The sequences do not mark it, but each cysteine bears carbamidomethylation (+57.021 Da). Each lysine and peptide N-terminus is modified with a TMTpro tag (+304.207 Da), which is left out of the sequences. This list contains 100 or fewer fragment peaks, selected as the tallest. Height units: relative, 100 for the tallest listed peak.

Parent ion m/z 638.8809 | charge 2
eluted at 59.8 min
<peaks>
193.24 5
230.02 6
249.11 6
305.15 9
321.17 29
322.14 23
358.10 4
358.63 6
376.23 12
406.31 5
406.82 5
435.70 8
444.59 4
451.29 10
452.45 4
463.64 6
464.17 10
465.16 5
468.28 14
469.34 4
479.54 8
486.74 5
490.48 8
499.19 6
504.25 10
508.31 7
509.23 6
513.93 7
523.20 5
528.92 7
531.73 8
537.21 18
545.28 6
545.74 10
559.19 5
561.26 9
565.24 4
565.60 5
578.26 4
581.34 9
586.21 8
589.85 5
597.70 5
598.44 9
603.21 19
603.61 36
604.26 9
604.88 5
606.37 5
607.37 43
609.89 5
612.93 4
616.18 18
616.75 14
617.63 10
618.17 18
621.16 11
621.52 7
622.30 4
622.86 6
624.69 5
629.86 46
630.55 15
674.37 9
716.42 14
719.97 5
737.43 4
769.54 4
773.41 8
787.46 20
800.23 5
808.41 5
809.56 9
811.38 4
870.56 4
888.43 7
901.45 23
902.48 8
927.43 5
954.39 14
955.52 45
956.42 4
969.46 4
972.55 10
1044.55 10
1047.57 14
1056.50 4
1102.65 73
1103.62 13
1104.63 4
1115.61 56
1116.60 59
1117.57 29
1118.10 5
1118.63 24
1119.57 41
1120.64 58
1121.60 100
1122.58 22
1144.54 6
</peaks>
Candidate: AQVLATVDR
Posterior probability: 0.99
Mods: only the fixed ones; Theoretical neutral mass: 1275.7471 Da; Precursor mass error: +0.1 ppm; Intensity explained: 21%; Bonds covered: 7 of 8; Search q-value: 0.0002; Species: Streptomyces formicae; Observed mass: 1275.747 Da
Labelled peaks: 376.23: b_1, 451.29: y_8²⁺, 504.25: b_2, 561.26: y_5, 603.21: b_3, 629.86: prec-H2O²⁺, 674.37: y_6, 716.42: b_4, 769.54: b_5-H2O, 773.41: y_7, 787.46: b_5, 870.56: b_6-H2O, 888.43: b_6, 901.45: y_8, 902.48: y_8 M+1, 1102.65: b_8, 1103.62: b_8 M+1

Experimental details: The sample is from Streptomyces formicae. Recorded for this sample: material: whole-cell biomass; medium: SFM agar; time: 5 days growth. The sample was digested using trypsin. Fragmentation: CID; instrument: Orbitrap Eclipse. The fragment scans are low resolution (about ±0.5 m/z).